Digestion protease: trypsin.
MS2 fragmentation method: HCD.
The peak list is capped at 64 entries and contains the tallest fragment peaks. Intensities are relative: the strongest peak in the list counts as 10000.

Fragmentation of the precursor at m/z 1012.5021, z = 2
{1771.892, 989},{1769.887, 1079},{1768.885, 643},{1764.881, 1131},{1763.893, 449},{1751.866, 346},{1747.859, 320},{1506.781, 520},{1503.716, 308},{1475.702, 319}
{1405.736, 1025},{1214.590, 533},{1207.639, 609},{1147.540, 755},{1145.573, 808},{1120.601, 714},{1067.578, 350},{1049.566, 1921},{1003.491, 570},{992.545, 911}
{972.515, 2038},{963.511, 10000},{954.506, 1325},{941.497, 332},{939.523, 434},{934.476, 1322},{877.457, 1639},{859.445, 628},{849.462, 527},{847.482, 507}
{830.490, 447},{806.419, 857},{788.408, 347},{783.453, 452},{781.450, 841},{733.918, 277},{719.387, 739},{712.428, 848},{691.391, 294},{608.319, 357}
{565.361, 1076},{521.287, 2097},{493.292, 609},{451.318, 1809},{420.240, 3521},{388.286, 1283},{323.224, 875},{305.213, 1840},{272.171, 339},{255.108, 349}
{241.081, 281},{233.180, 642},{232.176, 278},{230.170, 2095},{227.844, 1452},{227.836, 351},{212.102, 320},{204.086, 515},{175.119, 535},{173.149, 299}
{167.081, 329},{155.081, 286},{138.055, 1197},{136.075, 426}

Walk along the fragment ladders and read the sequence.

Precursor m/z 1012.5021, charge 2+, neutral mass 2022.990 Da.

The y ions, taken from the C-terminus, build up from water plus a proton (19.018):
y1 451.318: +432.300 = K(+304.21)
y2 565.361: +114.043 = N
y3 712.428: +147.067 = F
y? 1147.540: +435.112 = a gap of unknown composition
y? 1503.716: +356.176 = a gap of unknown composition
Between the last y ion and the whole peptide (MH+): 520.28 = a gap (could be D + T, or E + S, after taking off the terminal +304.21, in either order)

The b-ion series, read from the N-terminus, with a start of 1.007 (one proton):
b1 420.240: +419.233 = D with the terminal +304.21
b2 521.287: +101.047 = T
b4 719.387: +198.100 = a gap (could be P + T, in either order)
b5 806.419: +87.032 = S
b6 877.457: +71.038 = A
b7 934.476: +57.019 = G
b9 1145.573: +211.097 = a gap (could be N + P, in either order)

From b 1145.573, y 712.428 and the neutral mass: 167.00 = S(+79.97)

What the steps support is (+304.21)-DT[198.100]SAG[211.097]S(+79.97)FNK(+304.21); they leave the rest open.

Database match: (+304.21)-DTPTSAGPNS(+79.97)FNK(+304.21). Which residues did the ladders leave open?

The gap of 198.100 is PT, calculated 198.100.
The gap of 211.097 is PN, calculated 211.096.
Whole peptide: calculated 2022.991 Da, measured 2022.990.

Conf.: high
Fragment matches:
ion	m/z
internal GP	155.081
internal PN	212.102
cleaved tag	305.213
b1	420.240
y1	451.318
a2	493.292
b2	521.287
y2	565.361
a4	691.391
y3	712.428
b4	719.387
y4-H3PO4	781.450
b5-H2O	788.408
b5	806.419
a6	849.462
b6-H2O	859.445
b6	877.457
b7	934.476
p-H3PO4^2+	963.511
y6-H3PO4	992.545
p-H2O^2+	1003.491
y7-H3PO4	1049.566
y8-H3PO4	1120.601
b9	1145.573
y7	1147.540
y9-H3PO4	1207.639
b10-H3PO4	1214.590
y11-H3PO4	1405.736
b12-H3PO4	1475.702
y11	1503.716
y12-H3PO4	1506.781